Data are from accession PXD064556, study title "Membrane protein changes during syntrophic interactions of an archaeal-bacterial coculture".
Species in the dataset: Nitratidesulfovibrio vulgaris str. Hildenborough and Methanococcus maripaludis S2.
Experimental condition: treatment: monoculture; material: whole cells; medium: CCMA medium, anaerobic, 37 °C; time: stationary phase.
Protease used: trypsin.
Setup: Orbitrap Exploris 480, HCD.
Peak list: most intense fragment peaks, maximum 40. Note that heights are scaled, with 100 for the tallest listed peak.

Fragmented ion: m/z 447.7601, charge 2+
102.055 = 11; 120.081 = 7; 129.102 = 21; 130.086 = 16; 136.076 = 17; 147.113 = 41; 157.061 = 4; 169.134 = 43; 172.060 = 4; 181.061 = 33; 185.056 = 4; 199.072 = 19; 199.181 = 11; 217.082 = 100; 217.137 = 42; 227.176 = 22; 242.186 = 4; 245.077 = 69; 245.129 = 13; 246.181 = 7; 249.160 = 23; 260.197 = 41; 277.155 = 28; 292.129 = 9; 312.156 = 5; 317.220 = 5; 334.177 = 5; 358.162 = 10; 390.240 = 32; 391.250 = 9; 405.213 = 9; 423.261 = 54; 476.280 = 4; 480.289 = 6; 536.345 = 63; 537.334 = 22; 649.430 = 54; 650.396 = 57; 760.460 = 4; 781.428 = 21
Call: LMNLYLK
Estimated probability: 0.70
Lower-ranked matches: LMNIYLK (confidence 0.15); DEIIYIK with an M+1 precursor (confidence 0.10)
Observed mass: 893.506 Da
Interpreted peaks for the leading candidate:
* 129.102 = y1-H2O
* 130.086 = y1-NH3
* 136.076 = imm Y
* 147.113 = y1
* 217.137 = a2
* 242.186 = y2-H2O
* 260.197 = y2
* 390.240 = int(LYL)
* 423.261 = y3
* 536.345 = y4
* 781.428 = y6